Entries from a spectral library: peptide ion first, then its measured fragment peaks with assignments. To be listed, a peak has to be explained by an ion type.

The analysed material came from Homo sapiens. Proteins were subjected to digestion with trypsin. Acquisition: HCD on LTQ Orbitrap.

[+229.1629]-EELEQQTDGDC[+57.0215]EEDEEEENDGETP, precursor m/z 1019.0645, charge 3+
101.07(4.7) "imm. Q"
102.05(6.0) "imm. E"
116.07(100.0) "y1"
217.12(53.6) "y2"
230.17(38.7) "whole tag"
302.10(4.7) "internal-DGE"
333.09(4.1) "internal-GDC[+57.0215]"
359.21(7.9) "b1"
389.13(4.5) "internal-TDGD"
416.14(6.0) "internal-ENDG"
419.12(5.1) "internal-C[+57.0215]EE"
488.25(43.0) "b2"
534.15(4.4) "internal-DC[+57.0215]EE"
573.34(14.6) "a3"
601.34(52.0) "b3"
702.38(7.7) "a4"
730.38(91.3) "b4"
830.45(13.8) "a5"
858.44(74.0) "b5"
986.49(64.6) "b6"
1087.54(14.8) "b7"
1184.57(7.6) "b8-H2O"
1202.57(45.8) "b8"
1259.59(5.8) "b9"
1374.62(20.8) "b10"
Reliability: 99%